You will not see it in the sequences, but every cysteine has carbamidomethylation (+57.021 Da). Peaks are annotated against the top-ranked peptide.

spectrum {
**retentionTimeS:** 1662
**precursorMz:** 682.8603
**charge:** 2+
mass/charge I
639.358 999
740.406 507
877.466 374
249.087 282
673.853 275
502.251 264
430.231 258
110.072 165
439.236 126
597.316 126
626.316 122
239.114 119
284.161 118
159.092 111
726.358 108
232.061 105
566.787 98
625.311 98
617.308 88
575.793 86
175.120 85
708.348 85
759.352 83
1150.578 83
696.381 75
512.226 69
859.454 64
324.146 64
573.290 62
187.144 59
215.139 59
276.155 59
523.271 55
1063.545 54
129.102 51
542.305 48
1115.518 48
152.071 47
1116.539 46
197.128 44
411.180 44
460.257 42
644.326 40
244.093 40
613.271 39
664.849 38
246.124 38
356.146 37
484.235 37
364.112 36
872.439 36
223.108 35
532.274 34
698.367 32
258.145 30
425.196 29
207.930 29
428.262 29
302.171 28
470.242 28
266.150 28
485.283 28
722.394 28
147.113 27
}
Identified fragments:
y1 +R: 175.120
y4 +PGV: 428.262
y5 +G: 485.283
y6 +G: 542.305
y7 +P: 639.358
y8 +T: 740.406
y9 +H: 877.466
y9²⁺: 439.236
y10 +W: 1063.545
y10²⁺: 532.274
y11 +S: 1150.578
y11²⁺: 575.793
y12²⁺ +T: 626.316
b2 +IT: 215.139
b3 +S: 302.171
b5 +WH: 625.311
b6 +T: 726.358
y8-H2O: 722.394
y9-H2O: 859.454
y9-H2O²⁺: 430.231
y10-H2O²⁺: 523.271
y11-H2O²⁺: 566.787
y12-H2O²⁺: 617.308
b2-H2O: 197.128
b3-H2O: 284.161
b4-H2O: 470.242
b6-H2O: 708.348
a2: 187.144
a5: 597.316
a6: 698.367
prec-H2O²⁺: 673.853
int(HT): 239.114
int(WH): 324.146
int(SWH): 411.180
int(WHT): 425.196
int(TSWH): 512.226
imm H: 110.072
imm W: 159.092
ID: ITSWHTPGGPGVR
Match probability: 99%
Competing matches: none
Modifications: none
Observed mass: 1363.706 Da
Residues whose order the peaks leave open: P10-V12

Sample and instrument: Source species: Burkholderia sp. H5.7(2011). Experimental condition: strain: SRS-46; genome: SAMN08567954; material: cells; treatment: untreated (no uranium); dose: 0 µM uranium; time: 1 day; medium: 4 M medium with 0.04% yeast extract. The proteins underwent trypsin digestion. Instrument of acquisition: Q Exactive.